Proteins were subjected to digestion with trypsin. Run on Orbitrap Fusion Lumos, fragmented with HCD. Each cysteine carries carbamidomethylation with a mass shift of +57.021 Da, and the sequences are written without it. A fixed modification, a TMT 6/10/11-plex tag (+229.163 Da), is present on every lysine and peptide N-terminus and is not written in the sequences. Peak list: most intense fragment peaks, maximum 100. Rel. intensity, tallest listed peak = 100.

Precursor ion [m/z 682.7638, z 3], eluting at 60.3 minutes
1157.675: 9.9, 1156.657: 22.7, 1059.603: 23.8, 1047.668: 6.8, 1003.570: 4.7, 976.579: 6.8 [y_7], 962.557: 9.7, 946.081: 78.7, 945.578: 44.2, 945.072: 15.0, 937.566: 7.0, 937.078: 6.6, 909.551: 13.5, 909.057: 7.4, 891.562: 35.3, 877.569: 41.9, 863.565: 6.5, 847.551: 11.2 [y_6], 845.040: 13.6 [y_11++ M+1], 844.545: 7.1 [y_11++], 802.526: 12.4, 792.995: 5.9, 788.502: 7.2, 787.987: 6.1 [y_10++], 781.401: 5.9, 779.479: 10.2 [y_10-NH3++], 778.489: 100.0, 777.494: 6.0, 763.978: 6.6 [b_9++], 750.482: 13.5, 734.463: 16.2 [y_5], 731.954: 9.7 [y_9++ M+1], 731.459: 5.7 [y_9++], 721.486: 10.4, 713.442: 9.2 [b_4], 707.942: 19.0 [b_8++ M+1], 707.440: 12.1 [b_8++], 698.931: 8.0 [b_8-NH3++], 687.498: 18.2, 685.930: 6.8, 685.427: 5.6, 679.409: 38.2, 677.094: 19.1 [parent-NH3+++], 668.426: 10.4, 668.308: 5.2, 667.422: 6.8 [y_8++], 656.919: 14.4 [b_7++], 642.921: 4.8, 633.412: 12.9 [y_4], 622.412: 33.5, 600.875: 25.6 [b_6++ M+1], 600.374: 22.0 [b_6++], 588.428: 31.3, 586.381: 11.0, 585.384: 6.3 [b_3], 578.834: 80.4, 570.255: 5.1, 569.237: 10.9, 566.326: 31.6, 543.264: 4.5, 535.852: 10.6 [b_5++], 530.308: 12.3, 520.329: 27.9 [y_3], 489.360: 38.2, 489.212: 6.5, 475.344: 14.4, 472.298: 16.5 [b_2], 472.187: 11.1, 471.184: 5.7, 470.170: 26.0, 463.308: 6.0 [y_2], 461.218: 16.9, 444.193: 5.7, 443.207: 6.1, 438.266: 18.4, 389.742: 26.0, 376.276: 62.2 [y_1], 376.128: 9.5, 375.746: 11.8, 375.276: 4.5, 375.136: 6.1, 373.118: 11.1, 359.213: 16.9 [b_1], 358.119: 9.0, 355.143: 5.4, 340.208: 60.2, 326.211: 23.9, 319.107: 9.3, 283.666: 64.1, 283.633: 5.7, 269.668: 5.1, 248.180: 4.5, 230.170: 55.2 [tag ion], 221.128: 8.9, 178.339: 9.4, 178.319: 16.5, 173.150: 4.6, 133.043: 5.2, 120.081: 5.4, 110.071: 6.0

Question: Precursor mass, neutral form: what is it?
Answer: From (m/z − 1.00728) × 3 we get 2045.270 Da.

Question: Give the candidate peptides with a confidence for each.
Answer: {"ELIQKELTIGSK": 0.99}
Further peaks fit a co-eluting peptide: AHQLVLPPCDVVIK (3+), giving b_2 438.27, y_2 489.36, b_3 566.33, y_3 588.43, b_4 679.41, y_4 687.50, y_5 802.53, b_6 891.56, y_6 962.56, y_7 1059.60, y_8 1156.66